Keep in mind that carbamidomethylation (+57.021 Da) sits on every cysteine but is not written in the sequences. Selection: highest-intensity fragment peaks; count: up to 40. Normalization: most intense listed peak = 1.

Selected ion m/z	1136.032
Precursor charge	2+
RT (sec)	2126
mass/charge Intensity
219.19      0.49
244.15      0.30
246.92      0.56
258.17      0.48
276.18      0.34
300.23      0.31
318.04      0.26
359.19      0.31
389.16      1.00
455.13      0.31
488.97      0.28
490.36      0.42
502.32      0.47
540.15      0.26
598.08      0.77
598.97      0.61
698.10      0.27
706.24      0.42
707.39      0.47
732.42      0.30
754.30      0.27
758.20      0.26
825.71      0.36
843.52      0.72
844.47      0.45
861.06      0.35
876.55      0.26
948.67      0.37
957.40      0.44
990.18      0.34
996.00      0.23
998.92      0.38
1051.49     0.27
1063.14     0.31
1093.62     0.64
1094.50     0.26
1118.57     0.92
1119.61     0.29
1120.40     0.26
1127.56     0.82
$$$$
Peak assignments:
276.18  y(2)
389.16  y(3)
502.32  y(4)
706.24  y(6)
843.52  y(7)
1093.62  y(9)
698.10  y(12)^2
948.67  y(17)^2
246.92  b(2)
490.36  b(4)
758.20  b(7)-H2O
876.55  b(16)-H2O^2
219.19  a(2)
1063.14  b(19)^2 or b(10)
844.47  y(7) 13C
1094.50  y(9) 13C
Candidate sequences:
- DMENGQTTEGDHLHGFLIEK (45%)
- DMENGQTTEGDHLHGFLLEK (45%)
These differ only by I and L, which have the same mass.
Neutral mass: 2270.049 Da

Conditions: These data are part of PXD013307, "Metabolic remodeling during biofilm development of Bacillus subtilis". The sample comes from Bacillus subtilis subsp. subtilis NCIB 3610 = ATCC 6051 = DSM 10. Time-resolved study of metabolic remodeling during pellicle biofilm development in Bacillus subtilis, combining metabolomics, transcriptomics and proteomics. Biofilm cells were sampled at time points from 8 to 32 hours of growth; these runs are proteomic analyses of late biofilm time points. Sample details: strain: NCIB 3610; material: pellicle biofilm cells; time: 28 h. Digestion enzyme: trypsin. Frag. method: HCD. Low-resolution MS/MS; allow 0.5 m/z on fragment masses.